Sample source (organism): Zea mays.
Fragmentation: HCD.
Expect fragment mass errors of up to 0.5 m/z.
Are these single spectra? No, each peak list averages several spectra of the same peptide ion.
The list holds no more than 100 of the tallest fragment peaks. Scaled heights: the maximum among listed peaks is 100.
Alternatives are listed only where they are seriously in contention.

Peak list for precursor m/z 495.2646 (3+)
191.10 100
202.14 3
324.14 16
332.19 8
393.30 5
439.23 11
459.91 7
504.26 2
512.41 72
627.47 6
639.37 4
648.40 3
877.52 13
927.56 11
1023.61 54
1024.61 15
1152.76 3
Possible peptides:
  AFIEPDLETAHIK: 60%
  anything else: 40%
Peak labels: 191.10 a2+; 202.14 b2-NH3+; 332.19 b3+; 512.41 y9++; 1023.61 y9+; 1024.61 y9+ isotope; 1152.76 y10+